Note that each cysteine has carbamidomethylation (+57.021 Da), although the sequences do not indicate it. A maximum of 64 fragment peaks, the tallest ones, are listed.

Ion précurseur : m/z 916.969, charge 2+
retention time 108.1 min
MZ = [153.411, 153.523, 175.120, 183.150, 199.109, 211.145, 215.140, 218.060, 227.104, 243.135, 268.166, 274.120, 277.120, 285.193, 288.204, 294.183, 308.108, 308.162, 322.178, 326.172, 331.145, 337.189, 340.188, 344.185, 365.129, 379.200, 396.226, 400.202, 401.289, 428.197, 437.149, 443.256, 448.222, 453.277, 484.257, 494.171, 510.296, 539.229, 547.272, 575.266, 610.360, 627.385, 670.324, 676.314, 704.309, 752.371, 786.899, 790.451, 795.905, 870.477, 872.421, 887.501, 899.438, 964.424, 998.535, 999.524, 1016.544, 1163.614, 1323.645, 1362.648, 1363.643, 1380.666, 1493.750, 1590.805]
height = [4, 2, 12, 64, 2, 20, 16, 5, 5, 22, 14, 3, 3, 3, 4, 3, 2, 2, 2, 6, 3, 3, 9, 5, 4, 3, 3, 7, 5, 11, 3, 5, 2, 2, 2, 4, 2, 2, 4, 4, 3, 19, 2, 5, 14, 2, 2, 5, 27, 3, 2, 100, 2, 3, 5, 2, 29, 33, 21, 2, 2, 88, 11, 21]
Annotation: 175.12 y1 +R, 288.20 y2 +L, 401.29 y3 +I, 627.39 y5 +PE, 790.45 y6 +Y, 887.50 y7 +P, 1016.54 y8 +E, 1163.61 y9 +F, 1323.65 y10 +C, 1380.67 y11 +G, 1493.75 y12 +I, 1590.81 y13 +P, 795.91 y13²⁺, 243.14 b2 +IE, 340.19 b3 +P, 453.28 b4 +I, 510.30 b5 +G, 670.32 b6 +C, 610.36 y5-NH3, 870.48 y7-NH3, 998.54 y8-H2O, 999.52 y8-NH3, 1362.65 y11-H2O, 1363.64 y11-NH3, 786.90 y13-H2O²⁺, 322.18 b3-H2O, 215.14 a2, 183.15 internal PI-CO, 199.11 internal EP-CO, 211.15 internal PI, 218.06 internal GC, 227.10 internal EP, 268.17 internal PIG, 277.12 internal FE, 308.11 internal CF, 331.15 internal IGC, 365.13 internal GCF, 428.20 internal PIGC, 437.15 internal CFE, 494.17 internal GCFE, 575.27 internal PIGCF, 704.31 internal PIGCFE
Sequences that fit:
#1 IEPIGCFEPYPEILR (0.99)
Modified residues: only the fixed ones | Formula: C85H129N19O24S | Calculated mass: 1831.9179 Da | Intensity explained: 89% | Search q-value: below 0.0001 | From protein: Hemocytin (P98092) | Location: 1249-1263 | Protein's organism: Bombyx mori | Observed mass: 1831.923 Da | Order not fixed by the main ion series: I1-E2, P11-E12

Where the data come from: Taxon: Bombyx mori. Sample details: material: whole animal; time: pupa, day 3 post-pupation; stage: pupa. The digestion used trypsin. Acquisition: HCD on Orbitrap Exploris 480.